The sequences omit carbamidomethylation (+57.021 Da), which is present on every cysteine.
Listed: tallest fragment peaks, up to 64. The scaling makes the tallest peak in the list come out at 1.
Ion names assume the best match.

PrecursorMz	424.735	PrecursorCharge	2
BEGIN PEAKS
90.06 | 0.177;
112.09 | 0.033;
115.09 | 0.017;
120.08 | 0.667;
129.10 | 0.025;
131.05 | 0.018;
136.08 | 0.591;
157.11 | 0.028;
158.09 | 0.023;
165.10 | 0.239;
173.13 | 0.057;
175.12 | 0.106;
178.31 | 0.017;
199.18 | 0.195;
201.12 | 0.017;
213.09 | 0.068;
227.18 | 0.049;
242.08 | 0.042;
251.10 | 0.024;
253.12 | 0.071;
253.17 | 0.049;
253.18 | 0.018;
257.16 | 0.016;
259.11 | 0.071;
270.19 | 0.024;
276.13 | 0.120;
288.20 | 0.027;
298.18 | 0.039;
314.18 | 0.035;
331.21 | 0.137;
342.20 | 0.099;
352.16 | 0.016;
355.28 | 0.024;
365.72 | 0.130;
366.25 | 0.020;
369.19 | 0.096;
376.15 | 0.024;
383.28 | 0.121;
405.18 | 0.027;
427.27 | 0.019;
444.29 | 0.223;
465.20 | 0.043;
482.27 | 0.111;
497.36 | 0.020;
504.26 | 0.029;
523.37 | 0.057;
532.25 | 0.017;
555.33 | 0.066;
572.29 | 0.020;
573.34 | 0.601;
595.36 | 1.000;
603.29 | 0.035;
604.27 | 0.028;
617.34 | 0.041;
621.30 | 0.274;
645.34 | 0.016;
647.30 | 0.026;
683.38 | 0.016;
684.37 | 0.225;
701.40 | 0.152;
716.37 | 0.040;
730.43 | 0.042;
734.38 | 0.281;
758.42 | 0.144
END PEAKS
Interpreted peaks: 175.12: y1; 331.21: y3; 444.29: y4; 573.34: y5; 701.40: y6; 276.13: b2; 405.18: b3; 157.11: y1-H2O; 158.09: y1-NH3; 257.16: y2-NH3; 314.18: y3-NH3; 427.27: y4-NH3; 555.33: y5-H2O; 683.38: y6-H2O; 684.37: y6-NH3; 342.20: y6-H2O^2; 259.11: b2-NH3; 112.09: Imm-R-NH3; 120.08: Imm-F
Best match: FQELGVR
Match confidence: firm, 99%
Competing matches: none found
Mods: none | Elemental formula: C38H61N11O11 | Protein match: FRAS1-related extracellular matrix protein 2 (FREM2, Q5SZK8) | Organism: Homo sapiens | Observed mass: 847.455 Da

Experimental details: The sample material stems from Homo sapiens. Cleavage enzyme: trypsin. Fragment ions were generated by HCD.